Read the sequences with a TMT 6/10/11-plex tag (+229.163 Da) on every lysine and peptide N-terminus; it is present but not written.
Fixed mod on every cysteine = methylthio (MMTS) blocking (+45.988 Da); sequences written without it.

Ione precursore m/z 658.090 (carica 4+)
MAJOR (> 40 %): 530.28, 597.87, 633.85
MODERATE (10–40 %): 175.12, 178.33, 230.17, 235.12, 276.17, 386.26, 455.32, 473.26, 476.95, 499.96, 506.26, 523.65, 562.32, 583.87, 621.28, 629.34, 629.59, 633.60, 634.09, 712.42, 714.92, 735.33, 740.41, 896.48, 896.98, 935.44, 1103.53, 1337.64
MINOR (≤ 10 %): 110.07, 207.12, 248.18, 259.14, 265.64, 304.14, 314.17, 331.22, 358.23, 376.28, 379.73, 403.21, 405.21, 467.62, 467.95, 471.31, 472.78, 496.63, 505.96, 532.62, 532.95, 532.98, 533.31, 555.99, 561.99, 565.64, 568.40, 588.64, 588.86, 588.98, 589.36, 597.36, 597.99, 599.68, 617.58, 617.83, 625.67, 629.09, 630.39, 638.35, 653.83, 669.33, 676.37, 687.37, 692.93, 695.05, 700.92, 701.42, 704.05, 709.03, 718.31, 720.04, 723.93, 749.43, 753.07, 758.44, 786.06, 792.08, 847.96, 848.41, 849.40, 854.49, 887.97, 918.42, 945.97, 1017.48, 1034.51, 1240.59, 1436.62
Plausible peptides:
- QDGPLPKPHS[Phospho]VSLNDTETR (0.99)
Modified residues: phosphorylation on S10; Chemical formula: C104[13C]8H184N29[15N]2O39P; Calculated mass: 2628.3314 Da; Protein match: Vesicle-associated membrane protein-associated protein A (Vapa, Q9WV55); Taxon: Mus musculus; Observed mass: 2628.331 Da; Order not fixed by the main ion series: P4-L5, P6-K7, P8-H9
Interpreted peaks:
  110.07 immonium H
  175.12 y1
  207.12 internal PH-CO
  230.17 tag ion
  235.12 internal PH
  259.14 y2-NH3
  276.17 y2
  358.23 b1
  405.21 y3
  455.32 internal PK
  473.26 b2
  476.95 b9^3
  506.26 y4
  530.28 b3
  532.62 b10^3
  532.95 b10^3+i
  565.64 b11^3
  568.40 internal LPK
  588.86 b7-H2O^2
  589.36 b7-H2O^2+i
  597.87 b7^2
  621.28 y5
  633.60 p-H3PO4^4
  653.83 p-NH3^4
  669.33 y12-H3PO4^2
  712.42 a5
  714.92 b9^2
  718.31 y12^2
  735.33 y6
  740.41 b5
  749.43 b10-H3PO4^2
  847.96 b11^2
  848.41 y7
  896.48 y14-H3PO4^2
  896.98 y14-H3PO4^2+i
  918.42 y8-NH3
  935.44 y8
  1017.48 y9-NH3
  1034.51 y9
  1103.53 y10-H3PO4
  1240.59 y11-H3PO4
  1337.64 y12-H3PO4

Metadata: Organism: Mus musculus. Conditions of this sample: strain: C57BL/6J; material: quadriceps muscle; extract: TiO2 phosphopeptide enrichment (acetyl-lysine flow-through); sex: female; mixed groups: young, aged, aged + Corylin, pooled reference. Proteins were subjected to digestion with trypsin. MS used: Orbitrap Fusion Lumos.